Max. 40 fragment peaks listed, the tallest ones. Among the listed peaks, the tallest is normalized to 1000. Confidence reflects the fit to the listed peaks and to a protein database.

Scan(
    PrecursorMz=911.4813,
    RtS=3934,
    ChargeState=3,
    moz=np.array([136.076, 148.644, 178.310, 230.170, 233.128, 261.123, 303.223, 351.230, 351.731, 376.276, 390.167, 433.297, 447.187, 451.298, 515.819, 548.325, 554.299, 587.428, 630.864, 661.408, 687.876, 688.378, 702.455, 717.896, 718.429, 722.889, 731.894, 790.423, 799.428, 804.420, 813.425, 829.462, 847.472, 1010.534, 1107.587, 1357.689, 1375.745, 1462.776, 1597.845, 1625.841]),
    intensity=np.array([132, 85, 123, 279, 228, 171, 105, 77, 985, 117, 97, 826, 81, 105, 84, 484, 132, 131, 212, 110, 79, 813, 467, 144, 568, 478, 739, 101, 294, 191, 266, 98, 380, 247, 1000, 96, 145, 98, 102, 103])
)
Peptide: [TMT6plex]-K[TMT6plex]N[Deamidated]GGITTEDSYPYEGIDGK[TMT6plex]
Confidence: almost certain
Also possible: none close
Molecular formula: C112[13C]12H193N24[15N]3O41
Error: +2.2 ppm
Share of listed intensity explained: 90%
Bonds covered: 14 of 18
Assigned peaks: 1107.587 (y8) | 351.731 (b2^2) | 433.297 (y2) | 688.378 (b9^2) | 731.894 (b10^2) | 718.429 (y5) | 548.325 (y3) | 722.889 (b10-18^2) | 702.455 (b2) | 847.472 (y6) | 230.170 (intact tag) | 813.425 (b11^2) | 1010.534 (y7) | 233.128 (int(YP-28)) | 630.864 (b8^2) | 804.420 (b11-18^2) | 261.123 (int(YP)) | 1375.745 (b9) | 136.076 (imm Y) | 554.299 (y8^2) | 587.428 (b1) | 376.276 (y1) | 661.408 (y4) | 1625.841 (b11) | 1597.845 (a11) | 829.462 (y6-18) | 1462.776 (b10) | 390.167 (int(PYE)) | 1357.689 (y10) | 515.819 (b6^2) | 447.187 (int(PYEG))

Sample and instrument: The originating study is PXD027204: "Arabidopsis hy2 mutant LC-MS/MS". The sample derives from Arabidopsis thaliana. Seedlings lysed in urea/SDS buffer, FASP digestion, TMT6 labelling, offline pre-fractionation on Ultimate 3000, nano-LC-MS/MS on Orbitrap Fusion Lumos with EASY-nLC; Proteome Discoverer 2.1 and Scaffold Q+. Sample conditions: strain: Col-4; material: seedlings; genotype: wild type; medium: half-strength Murashige and Skoog, 1% sucrose, agar; fraction: 5. The proteins underwent trypsin digestion. These are HCD spectra acquired on Orbitrap Fusion Lumos.